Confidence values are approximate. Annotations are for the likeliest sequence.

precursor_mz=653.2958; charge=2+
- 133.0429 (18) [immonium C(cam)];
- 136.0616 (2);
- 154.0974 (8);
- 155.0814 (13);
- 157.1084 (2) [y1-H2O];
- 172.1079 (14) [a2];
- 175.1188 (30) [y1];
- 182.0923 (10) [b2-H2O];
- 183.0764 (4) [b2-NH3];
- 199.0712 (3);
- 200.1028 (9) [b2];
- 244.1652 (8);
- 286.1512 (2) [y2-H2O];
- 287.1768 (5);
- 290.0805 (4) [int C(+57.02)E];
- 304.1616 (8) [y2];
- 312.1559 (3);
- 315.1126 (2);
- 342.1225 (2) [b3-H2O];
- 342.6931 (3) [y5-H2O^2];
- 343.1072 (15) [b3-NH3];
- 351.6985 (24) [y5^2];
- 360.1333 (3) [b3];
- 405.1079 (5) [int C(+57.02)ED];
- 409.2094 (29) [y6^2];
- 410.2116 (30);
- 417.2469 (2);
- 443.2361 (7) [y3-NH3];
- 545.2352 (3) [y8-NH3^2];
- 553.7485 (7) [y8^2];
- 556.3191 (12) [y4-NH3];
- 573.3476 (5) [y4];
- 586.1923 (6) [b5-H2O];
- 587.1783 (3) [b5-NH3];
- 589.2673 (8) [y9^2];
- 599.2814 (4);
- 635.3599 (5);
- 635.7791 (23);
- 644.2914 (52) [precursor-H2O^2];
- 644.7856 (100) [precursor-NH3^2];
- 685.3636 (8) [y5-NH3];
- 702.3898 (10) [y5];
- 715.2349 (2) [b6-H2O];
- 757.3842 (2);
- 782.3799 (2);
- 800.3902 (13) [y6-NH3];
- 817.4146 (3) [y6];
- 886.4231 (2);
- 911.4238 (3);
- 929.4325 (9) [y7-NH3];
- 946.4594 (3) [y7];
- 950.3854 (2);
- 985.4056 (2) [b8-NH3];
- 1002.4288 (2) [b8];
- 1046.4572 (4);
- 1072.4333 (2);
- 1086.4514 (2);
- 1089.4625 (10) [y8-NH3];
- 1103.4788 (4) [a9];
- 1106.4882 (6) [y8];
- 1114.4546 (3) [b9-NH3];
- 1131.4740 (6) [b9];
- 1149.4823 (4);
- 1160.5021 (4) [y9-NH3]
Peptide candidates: {"QAC(+57.02)EDELRER": "99%"}
PTMs: carbamidomethylation on C3; Molecular formula: C50H84N18O21S; Calculated monoisotopic mass: 1304.5779 Da; Bond coverage: 8 of 9; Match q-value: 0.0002

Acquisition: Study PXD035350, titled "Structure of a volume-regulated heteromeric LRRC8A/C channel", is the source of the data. Organisms in this study: Homo sapiens and Mus musculus. Proteins were cut into peptides with trypsin. Tandem mass spectra were obtained on Orbitrap Exploris 480.